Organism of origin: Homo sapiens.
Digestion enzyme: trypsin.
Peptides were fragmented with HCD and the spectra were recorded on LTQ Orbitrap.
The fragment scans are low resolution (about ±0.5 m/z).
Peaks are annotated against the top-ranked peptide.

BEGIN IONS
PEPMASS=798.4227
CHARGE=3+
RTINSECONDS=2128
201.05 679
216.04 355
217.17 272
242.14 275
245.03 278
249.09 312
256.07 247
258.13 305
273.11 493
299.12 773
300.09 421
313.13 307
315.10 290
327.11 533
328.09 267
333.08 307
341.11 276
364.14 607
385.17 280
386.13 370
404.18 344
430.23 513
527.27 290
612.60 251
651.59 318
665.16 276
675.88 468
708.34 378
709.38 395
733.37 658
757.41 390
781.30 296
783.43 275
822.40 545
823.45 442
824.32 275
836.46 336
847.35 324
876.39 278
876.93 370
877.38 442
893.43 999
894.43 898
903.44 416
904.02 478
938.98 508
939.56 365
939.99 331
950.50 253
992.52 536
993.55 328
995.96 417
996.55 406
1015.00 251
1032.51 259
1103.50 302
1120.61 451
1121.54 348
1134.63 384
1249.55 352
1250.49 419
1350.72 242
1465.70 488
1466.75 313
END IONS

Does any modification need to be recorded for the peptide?
No, none to report.

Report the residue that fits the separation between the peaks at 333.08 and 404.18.
The spacing comes out at 71.10. That corresponds to alanine (A), residue mass 71.04.

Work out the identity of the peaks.
315.10 -> b3-H2O, 333.08 -> b3, 341.11 -> y3-H2O, 404.18 -> b4, 430.23 -> y4, 527.27 -> y5-H2O, 675.88 -> y12²⁺, 708.34 -> y6, 733.37 -> y13²⁺, 836.46 -> y7, 847.35 -> y15²⁺, 903.44 -> y16²⁺, 938.98 -> y17²⁺, 995.96 -> y18²⁺, 1134.63 -> y10, 1350.72 -> y12, 1465.70 -> y13, 1466.75 -> y13+i

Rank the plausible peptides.
MSNALAIQVDSEGKIKYDAIAR - 99%

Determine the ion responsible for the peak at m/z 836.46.
The peak at m/z 836.46 is assigned to y7, which represents the last 7 residues (KYDAIAR), charge 1+.